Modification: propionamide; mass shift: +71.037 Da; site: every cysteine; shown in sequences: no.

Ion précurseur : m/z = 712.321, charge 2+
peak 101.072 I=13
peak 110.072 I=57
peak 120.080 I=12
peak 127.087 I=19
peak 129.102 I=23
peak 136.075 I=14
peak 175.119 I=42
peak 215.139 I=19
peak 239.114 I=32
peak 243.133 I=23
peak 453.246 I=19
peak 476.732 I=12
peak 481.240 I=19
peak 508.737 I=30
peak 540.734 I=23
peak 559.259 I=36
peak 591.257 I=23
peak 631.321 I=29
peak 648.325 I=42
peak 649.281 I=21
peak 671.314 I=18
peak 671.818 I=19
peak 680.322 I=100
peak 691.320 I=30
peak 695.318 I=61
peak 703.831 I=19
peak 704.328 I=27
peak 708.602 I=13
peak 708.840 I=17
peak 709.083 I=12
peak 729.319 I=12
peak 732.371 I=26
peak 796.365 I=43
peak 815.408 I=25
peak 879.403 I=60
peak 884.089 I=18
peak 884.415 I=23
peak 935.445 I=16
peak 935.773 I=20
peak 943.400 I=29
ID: LETHM[Oxidation]TPEM[Oxidation]FR
Assignment confidence: high, 99%
Matched intensity: 60%
Bonds covered: 6 of 10
From protein: ATP-dependent RNA helicase A (DHX9, Q08211)
Position in protein: 785-795
Organism: Homo sapiens
Precursor neutral mass: 1422.627 Da
Order not shown by the fragments: L1-E2, P7-F10
Marked peaks: 680.322 p-CH4SO++, 695.318 y5, 879.403 y7-CH4SO, 110.072 imm(H), 796.365 y6, 175.119 y1, 559.259 y9-CH4SO++, 508.737 y8-CH4SO++, 631.321 y5-CH4SO, 943.400 y7, 732.371 y6-CH4SO, 243.133 b2, 540.734 y8++, 591.257 y9++, 481.240 b4, 453.246 a4, 215.139 a2, 120.080 imm(F), 729.319 b6

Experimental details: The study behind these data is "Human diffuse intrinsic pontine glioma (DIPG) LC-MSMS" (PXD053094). Derived from Homo sapiens. The sample: material: anti-Flag immunoprecipitate from whole-cell lysate; extract: Flag affinity pull-down, SDS-PAGE gel bands. Enzyme: trypsin. Recorded with HCD fragmentation (instrument: Q Exactive HF).